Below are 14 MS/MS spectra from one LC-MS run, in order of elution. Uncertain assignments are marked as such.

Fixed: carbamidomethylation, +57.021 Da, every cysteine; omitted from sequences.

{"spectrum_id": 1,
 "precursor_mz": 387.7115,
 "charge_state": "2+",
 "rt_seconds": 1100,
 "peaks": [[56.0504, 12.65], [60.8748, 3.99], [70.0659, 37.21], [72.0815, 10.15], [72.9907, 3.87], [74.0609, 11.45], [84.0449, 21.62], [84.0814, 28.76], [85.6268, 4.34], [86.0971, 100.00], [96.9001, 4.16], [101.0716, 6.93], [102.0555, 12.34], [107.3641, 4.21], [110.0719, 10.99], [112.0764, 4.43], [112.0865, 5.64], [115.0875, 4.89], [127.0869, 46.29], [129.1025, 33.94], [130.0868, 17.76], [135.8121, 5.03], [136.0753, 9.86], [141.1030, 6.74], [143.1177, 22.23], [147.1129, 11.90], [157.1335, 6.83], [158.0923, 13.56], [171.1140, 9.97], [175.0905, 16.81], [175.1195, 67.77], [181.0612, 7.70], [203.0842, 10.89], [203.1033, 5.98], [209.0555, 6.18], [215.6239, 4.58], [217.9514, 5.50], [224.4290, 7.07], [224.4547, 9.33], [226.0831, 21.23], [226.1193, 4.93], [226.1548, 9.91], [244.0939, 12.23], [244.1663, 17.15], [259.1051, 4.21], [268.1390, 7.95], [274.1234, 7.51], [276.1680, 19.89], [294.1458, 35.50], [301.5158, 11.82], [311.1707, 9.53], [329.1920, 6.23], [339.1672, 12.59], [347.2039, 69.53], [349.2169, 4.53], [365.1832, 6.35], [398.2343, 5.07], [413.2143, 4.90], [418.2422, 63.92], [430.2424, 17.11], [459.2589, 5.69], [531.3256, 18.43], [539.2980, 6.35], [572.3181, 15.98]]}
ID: ENLAATR
Chance of being right: 90%
Lower-ranked matches: none
Chemical formula: C31H55N11O12
Theoretical neutral mass: 773.4032 Da
Matched intensity: 45%
Bond coverage: 5 of 6
Protein match: Aldo/keto reductase (OGH68_10775, A0ABY6I4U2)
Position in protein: 297-303
Organism: Streptomyces peucetius
Order not shown by the fragments: E1-N2
Matched peaks: {"Imm-L/I": 86.0971, "y3": 347.2039, "y1": 175.1195, "y4": 418.2422, "Imm-E-H2O": 84.0449, "b2-H2O": 226.0831, "y2": 276.1680, "y5": 531.3256, "y1-NH3": 158.0923, "b3-H2O": 339.1672, "a1": 102.0555, "b2": 244.0939, "Imm-T": 74.0609, "y3-H2O": 329.1920, "Imm-R-NH3": 112.0865}

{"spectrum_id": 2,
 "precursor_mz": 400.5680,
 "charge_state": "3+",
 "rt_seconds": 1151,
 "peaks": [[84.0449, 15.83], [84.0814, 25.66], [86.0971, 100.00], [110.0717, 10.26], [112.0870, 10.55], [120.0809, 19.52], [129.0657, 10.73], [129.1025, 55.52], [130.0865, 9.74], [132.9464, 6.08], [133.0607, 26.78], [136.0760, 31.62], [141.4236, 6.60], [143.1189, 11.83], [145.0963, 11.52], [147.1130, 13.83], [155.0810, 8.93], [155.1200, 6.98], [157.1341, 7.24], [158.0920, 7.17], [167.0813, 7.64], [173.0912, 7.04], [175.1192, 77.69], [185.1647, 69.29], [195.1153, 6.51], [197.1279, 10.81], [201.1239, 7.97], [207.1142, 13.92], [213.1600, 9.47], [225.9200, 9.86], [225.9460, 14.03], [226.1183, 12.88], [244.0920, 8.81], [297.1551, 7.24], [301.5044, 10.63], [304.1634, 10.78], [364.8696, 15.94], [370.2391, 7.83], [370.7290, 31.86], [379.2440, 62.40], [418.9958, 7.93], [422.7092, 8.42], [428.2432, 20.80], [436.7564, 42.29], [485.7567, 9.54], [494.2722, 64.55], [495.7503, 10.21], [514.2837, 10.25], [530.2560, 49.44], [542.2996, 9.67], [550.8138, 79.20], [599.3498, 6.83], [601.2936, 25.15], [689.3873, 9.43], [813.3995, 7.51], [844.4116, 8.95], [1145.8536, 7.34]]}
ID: VLDDQGKLRR
Chance of being right: 90%
Lower-ranked matches: none
Chemical formula: C50H90N18O16
Theoretical neutral mass: 1198.6782 Da
Matched intensity: 55%
Bond coverage: 5 of 9
Protein match: MoaD/ThiS family protein (OGH68_16425, A0ABY6I9L1)
Position in protein: 46-55
Organism: Streptomyces peucetius
Order not shown by the fragments: Q5-R9
Matched peaks: {"Imm-L/I": 86.0971, "y9^2+": 550.8138, "y1": 175.1192, "a2": 185.1647, "y8^2+": 494.2722, "y6^2+": 379.2440, "y7^2+": 436.7564, "y6-NH3^2+": 370.7290, "Imm-K-NH3": 84.0814, "y7-NH3^2+": 428.2432, "Imm-Q-NH3": 84.0449, "Imm-R-NH3": 112.0870, "y9-NH3^2+": 542.2996, "y8-NH3^2+": 485.7567, "b2": 213.1600, "internal-DQ": 244.0920, "y1-NH3": 158.0920}

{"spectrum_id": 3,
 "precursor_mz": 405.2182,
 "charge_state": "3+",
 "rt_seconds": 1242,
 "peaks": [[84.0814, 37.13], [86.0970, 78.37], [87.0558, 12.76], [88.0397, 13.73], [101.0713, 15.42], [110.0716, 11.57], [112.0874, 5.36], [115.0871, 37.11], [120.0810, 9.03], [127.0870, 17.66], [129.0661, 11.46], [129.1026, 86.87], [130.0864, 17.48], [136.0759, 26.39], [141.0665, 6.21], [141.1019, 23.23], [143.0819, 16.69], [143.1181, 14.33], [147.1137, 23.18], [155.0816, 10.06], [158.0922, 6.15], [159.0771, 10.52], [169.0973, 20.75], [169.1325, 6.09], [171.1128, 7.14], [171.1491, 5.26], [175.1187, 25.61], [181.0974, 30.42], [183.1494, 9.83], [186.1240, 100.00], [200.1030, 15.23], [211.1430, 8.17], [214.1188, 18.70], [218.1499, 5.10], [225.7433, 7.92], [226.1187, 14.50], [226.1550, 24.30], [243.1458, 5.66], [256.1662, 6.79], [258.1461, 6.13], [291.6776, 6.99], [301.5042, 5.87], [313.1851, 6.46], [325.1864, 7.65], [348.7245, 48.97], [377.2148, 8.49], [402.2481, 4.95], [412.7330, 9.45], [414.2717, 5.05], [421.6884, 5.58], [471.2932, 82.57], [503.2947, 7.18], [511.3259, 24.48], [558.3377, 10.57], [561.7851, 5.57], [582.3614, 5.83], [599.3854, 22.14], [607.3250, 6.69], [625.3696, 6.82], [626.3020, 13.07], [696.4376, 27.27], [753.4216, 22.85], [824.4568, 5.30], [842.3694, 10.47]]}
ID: no reliable match

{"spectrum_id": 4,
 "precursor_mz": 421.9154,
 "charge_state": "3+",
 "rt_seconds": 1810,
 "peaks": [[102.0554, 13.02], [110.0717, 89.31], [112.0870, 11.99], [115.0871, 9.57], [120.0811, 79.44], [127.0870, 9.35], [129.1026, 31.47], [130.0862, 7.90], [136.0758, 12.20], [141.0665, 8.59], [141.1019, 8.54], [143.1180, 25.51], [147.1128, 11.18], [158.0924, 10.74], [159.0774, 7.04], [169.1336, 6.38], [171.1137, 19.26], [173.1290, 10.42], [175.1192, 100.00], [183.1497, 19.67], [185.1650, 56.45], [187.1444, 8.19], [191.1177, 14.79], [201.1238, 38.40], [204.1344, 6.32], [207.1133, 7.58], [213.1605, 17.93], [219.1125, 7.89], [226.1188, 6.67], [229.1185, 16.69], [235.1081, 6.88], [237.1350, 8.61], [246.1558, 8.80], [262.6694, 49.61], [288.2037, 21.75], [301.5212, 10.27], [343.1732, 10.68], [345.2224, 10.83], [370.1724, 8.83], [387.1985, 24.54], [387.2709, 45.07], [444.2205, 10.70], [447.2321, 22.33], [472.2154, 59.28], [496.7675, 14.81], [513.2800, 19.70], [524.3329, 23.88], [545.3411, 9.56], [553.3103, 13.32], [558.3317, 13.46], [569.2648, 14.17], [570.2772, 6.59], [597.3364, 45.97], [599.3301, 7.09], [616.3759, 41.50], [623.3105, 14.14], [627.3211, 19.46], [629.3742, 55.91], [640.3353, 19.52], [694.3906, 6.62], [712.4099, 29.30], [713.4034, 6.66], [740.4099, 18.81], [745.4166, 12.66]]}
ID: no reliable match

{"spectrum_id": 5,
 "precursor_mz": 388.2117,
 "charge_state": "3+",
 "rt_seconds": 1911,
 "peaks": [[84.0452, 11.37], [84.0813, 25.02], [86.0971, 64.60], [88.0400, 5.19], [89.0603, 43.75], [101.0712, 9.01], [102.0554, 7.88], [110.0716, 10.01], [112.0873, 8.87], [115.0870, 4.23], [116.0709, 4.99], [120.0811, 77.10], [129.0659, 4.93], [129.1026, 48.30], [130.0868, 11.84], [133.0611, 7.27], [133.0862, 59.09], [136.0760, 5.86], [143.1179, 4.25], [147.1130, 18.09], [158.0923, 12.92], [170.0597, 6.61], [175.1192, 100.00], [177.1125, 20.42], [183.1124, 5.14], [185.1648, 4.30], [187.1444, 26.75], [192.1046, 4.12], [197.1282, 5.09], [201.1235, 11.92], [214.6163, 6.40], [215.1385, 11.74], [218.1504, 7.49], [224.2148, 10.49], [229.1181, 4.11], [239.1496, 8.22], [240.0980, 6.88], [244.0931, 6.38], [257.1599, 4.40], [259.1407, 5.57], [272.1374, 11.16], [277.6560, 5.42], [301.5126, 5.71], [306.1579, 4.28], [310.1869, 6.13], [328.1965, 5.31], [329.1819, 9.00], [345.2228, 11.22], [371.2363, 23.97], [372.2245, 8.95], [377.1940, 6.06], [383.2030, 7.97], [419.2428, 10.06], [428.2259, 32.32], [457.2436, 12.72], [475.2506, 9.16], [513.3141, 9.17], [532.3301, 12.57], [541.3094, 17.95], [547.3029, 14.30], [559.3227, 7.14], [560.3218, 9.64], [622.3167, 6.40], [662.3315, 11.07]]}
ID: not identified

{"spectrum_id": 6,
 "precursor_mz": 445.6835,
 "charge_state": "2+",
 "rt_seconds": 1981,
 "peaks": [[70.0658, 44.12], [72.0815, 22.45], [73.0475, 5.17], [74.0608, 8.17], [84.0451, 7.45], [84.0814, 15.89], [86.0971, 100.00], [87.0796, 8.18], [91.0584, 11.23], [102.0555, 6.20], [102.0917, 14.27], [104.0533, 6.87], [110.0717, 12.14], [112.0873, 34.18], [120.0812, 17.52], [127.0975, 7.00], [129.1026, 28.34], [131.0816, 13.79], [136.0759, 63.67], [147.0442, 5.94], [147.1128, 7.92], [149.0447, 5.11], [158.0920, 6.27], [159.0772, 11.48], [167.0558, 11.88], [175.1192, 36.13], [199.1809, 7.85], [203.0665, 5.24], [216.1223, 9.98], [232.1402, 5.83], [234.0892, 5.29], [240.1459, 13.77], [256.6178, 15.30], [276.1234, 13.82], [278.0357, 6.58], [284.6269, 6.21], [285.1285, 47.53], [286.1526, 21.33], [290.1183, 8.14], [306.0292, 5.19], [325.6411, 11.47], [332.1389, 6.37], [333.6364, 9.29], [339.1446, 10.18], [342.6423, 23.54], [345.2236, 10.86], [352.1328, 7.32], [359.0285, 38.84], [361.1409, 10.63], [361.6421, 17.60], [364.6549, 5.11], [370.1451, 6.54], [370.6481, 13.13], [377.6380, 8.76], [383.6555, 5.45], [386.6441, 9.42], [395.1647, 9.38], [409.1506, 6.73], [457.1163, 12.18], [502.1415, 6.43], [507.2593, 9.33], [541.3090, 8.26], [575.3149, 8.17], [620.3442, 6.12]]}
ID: no reliable match

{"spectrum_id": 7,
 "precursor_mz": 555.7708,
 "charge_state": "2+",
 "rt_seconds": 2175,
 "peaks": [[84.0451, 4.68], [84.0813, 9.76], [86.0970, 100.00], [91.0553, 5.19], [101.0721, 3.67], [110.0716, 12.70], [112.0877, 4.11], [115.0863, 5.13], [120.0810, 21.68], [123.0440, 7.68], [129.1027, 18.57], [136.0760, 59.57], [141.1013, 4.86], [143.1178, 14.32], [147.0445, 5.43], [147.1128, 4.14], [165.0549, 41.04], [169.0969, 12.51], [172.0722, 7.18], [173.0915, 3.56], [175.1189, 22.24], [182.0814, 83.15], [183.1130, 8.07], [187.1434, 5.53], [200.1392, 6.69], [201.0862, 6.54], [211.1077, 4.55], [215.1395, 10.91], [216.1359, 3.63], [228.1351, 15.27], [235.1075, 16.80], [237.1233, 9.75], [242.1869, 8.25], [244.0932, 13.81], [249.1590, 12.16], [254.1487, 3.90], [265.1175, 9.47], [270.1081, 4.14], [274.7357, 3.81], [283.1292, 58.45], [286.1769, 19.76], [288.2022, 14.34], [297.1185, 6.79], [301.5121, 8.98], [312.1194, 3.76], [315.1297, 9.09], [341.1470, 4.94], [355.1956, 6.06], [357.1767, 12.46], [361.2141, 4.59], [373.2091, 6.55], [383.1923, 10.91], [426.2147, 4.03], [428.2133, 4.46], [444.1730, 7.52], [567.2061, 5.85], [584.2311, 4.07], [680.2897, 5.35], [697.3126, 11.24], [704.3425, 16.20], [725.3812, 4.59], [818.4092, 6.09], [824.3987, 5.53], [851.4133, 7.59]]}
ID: unassigned

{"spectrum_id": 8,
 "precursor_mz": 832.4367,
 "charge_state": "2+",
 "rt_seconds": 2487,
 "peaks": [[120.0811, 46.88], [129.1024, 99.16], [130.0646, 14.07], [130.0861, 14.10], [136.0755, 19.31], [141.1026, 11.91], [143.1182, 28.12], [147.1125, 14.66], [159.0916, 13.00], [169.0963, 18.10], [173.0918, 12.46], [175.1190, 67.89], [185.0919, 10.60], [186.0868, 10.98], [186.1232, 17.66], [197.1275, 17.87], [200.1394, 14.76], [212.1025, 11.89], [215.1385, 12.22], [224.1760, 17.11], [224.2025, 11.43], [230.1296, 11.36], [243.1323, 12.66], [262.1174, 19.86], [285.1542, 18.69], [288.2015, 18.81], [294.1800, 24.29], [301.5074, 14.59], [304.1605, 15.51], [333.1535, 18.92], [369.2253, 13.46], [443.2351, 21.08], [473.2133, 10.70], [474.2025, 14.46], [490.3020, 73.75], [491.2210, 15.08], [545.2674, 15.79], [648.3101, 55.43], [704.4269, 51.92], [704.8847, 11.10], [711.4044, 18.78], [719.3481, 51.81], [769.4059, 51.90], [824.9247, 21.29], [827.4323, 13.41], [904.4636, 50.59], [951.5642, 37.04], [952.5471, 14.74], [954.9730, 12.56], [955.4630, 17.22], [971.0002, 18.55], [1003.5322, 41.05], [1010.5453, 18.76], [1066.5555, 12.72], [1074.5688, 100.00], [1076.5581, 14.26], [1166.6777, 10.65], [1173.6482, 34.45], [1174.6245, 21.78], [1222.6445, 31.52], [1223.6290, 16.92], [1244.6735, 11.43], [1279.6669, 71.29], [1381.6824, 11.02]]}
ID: unidentified

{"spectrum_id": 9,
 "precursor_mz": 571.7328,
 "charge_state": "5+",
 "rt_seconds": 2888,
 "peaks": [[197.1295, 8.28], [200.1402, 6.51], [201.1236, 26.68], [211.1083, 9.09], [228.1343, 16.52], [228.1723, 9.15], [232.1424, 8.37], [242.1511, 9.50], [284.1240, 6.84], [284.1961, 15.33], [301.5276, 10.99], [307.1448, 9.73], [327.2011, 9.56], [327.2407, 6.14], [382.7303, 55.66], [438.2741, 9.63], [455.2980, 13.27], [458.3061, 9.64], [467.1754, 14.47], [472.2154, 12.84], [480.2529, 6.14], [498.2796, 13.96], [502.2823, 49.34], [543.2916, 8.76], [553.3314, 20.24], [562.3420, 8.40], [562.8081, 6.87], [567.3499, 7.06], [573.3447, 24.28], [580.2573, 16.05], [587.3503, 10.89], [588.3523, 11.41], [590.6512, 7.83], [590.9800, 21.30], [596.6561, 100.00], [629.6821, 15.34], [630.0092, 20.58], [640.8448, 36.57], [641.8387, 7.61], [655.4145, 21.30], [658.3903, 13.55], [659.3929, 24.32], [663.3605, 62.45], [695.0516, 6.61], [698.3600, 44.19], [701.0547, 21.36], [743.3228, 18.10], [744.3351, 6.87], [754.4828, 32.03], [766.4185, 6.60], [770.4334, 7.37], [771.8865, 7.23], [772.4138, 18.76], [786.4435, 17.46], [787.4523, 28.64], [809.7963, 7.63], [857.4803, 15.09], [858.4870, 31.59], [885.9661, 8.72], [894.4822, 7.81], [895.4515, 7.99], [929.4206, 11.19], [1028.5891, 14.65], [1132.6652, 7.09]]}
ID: no confident match
Some peaks fit a peptide that may have been co-isolated: LGLAQAELLGR, charge 2, m/z 570.84; its peaks: y2 232.1424, b3 284.1961, y4 458.3061, y5 587.3503, y6 658.3903, y7 786.4435, y8 857.4803

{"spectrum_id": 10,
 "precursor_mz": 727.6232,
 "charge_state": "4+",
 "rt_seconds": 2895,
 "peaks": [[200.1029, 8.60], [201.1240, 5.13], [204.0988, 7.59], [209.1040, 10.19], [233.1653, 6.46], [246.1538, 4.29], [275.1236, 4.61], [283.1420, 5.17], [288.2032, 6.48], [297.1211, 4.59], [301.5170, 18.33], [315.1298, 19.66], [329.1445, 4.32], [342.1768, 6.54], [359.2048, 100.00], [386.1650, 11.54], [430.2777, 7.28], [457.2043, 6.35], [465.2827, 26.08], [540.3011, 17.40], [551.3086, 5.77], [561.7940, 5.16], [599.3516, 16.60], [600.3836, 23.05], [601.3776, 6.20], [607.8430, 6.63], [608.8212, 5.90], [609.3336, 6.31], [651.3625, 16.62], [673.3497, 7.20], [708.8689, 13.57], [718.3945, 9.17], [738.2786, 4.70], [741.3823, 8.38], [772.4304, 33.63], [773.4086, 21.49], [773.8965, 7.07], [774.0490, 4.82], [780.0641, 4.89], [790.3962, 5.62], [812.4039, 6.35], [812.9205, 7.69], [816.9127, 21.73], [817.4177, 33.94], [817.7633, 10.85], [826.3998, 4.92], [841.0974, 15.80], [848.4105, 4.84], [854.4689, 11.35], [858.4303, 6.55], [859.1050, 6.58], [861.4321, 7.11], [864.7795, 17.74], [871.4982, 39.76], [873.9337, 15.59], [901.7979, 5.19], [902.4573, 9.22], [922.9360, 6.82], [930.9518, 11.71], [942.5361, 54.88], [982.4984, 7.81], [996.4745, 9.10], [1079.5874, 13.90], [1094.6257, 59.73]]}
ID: unknown

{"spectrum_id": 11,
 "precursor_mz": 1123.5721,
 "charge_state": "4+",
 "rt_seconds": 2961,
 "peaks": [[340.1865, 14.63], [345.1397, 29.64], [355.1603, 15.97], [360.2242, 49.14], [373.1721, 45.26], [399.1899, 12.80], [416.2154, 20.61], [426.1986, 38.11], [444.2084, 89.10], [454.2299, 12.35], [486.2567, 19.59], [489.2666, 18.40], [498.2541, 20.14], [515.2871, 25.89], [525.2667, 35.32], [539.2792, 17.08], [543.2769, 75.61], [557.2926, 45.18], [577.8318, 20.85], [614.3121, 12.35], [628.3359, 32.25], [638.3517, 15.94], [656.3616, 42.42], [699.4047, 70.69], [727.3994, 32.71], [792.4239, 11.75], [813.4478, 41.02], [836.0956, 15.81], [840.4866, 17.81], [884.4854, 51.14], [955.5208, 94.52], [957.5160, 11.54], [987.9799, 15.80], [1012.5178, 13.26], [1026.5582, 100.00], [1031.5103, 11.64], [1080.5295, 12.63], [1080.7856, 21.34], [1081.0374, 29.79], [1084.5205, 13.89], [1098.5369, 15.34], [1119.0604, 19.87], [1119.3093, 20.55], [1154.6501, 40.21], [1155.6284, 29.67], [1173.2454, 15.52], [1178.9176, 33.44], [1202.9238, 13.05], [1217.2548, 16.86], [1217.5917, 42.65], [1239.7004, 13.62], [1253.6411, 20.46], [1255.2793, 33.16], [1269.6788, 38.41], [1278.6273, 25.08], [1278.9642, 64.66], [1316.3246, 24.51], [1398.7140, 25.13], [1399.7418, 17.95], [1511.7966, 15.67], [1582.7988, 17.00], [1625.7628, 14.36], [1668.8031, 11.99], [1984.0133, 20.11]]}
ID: none found

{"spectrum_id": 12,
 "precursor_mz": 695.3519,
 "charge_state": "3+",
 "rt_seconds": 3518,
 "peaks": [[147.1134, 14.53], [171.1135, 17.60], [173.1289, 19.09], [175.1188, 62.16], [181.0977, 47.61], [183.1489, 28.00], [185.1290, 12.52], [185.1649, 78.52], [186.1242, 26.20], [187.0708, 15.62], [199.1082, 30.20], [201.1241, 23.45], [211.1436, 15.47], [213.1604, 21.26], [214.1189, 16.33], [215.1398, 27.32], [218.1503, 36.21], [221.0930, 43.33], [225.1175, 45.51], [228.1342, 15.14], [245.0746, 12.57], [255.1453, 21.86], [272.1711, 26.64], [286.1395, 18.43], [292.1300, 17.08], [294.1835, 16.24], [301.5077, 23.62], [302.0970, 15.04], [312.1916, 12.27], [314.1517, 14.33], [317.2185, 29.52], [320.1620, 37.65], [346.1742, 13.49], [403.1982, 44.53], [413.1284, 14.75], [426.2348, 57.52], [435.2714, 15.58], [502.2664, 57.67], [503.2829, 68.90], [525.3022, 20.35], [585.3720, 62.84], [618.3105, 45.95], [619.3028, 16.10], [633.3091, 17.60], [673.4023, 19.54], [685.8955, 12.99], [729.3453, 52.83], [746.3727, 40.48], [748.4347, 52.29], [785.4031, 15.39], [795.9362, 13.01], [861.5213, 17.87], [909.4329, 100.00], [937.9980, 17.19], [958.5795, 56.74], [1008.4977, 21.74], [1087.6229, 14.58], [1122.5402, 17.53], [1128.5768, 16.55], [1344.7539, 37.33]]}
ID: no peptide assigned

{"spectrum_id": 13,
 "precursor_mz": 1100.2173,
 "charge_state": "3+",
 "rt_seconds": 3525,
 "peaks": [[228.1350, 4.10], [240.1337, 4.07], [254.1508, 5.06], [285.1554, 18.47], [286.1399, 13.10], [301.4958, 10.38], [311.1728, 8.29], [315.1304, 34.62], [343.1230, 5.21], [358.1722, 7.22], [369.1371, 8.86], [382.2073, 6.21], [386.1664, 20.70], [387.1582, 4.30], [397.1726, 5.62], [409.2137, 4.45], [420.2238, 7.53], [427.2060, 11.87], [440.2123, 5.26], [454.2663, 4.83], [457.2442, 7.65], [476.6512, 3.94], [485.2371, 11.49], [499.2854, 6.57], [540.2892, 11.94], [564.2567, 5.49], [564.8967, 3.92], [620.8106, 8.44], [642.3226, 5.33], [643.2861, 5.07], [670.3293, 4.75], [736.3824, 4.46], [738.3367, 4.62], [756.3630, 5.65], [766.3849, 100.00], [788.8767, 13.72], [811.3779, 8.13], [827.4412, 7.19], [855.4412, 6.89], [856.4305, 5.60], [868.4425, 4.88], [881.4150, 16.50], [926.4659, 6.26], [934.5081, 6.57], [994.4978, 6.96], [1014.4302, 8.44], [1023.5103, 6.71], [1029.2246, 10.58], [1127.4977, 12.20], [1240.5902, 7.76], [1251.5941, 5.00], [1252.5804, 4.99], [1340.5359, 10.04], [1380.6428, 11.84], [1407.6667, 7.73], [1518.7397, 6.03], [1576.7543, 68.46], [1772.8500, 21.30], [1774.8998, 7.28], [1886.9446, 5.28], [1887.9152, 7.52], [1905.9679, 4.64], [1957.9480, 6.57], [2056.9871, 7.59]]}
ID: unknown

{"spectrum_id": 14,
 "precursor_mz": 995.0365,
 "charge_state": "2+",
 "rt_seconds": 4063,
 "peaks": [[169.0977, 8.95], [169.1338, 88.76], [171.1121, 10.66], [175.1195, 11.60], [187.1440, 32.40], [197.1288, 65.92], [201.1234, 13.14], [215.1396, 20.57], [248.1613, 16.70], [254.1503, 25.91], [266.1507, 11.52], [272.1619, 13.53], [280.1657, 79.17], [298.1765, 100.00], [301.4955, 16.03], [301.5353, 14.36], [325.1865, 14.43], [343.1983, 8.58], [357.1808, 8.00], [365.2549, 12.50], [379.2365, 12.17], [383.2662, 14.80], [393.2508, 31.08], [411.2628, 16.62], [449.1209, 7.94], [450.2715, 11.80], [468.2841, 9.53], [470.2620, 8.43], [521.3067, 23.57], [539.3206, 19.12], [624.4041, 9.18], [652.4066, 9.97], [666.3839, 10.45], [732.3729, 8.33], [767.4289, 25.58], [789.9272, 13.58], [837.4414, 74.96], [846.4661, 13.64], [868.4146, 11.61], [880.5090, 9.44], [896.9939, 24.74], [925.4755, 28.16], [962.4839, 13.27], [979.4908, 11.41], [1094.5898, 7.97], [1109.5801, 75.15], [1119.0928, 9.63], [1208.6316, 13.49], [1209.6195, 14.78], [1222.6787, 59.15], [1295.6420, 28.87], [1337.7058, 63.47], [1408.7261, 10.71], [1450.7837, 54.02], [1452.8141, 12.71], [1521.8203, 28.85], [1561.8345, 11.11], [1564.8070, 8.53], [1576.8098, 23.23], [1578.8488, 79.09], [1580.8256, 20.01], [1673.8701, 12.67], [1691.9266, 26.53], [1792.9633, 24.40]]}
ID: TITPPALSVFETLESEVR
Chance of being right: 90%
Lower-ranked matches: none
Chemical formula: C89H145N21O30
Theoretical neutral mass: 1988.0466 Da
Matched intensity: 31%
Bond coverage: 9 of 17
Protein match: Diaminobutyrate--2-oxoglutarate transaminase (ectB, A0ABY6I648)
Position in protein: 2-19
Organism: Streptomyces peucetius
Order not shown by the fragments: T1-I2, P5-A6, E11-V17
Matched peaks: {"b3-H2O": 298.1765, "y15^2+": 837.4414, "b2-H2O": 197.1288, "a2": 187.1440, "y11": 1295.6420, "internal-ALS-H2O": 254.1503, "y14": 1576.8098, "b2": 215.1396, "internal-ALS": 272.1619, "y10": 1208.6316, "y8": 962.4839, "y15": 1673.8701, "internal-PPAL": 379.2365, "y1": 175.1195, "internal-PPA": 266.1507, "y12": 1408.7261, "internal-PALSV": 468.2841, "b9": 880.5090}

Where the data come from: The sample was obtained from Streptomyces peucetius subsp. caesius. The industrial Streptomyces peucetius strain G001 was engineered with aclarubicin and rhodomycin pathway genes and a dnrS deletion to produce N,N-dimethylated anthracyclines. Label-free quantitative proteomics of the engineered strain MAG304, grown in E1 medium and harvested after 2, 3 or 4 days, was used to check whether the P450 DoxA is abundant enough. Peptides were generated by digestion with trypsin. The mass spectrometer used was Q Exactive HF, with HCD as the fragmentation method.